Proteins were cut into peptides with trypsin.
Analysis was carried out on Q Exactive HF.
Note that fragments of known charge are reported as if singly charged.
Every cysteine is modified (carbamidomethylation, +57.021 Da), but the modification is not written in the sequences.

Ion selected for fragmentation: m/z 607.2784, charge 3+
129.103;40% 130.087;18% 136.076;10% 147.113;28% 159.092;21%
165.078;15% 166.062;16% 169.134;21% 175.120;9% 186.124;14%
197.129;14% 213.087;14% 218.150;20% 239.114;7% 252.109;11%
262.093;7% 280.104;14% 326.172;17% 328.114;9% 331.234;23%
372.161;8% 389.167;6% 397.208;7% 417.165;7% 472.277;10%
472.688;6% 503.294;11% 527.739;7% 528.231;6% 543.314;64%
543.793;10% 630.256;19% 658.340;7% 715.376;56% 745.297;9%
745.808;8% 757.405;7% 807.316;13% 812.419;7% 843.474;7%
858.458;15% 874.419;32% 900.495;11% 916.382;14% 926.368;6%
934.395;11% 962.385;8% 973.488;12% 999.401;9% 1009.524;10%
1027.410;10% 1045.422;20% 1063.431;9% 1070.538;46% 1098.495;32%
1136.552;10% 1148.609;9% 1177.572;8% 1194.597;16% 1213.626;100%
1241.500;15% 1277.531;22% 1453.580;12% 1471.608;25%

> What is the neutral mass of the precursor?
The neutral mass is 1818.813 Da, from (m/z − 1.00728) × 3.

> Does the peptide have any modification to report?
Yes, it is modified: formylation on the N-terminus.

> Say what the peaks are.
147.113,y1 +K
218.150,y2 +A
331.234,y3 +L
543.314,y5 +PD
658.340,y6 +D
757.405,y7 +V
858.458,y8 +T
166.062,b1 +[Formyl]-H
280.104,b2 +N
417.165,b3 +H
962.385,b8
1063.431,b9 +T
1277.531,b11 +VD
129.103,y1-H2O
130.087,y1-NH3
262.093,b2-H2O
807.316,b7-H2O
472.688,b8-H2O++
1045.422,b9-H2O
630.256,b11-H2O++
1471.608,b13-H2O
252.109,a2
389.167,a3
934.395,a8
326.172,int PDL
328.114,int DPD
397.208,int PDLA
136.076,imm(Y)

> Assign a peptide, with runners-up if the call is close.
[Formyl]-HNHTYGSHTVDPDLAK
Match confidence: 0.85
Alternatives: anything else 0.15

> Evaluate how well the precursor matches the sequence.
Compared with the calculated m/z (607.2835), the error amounts to -8.3 ppm.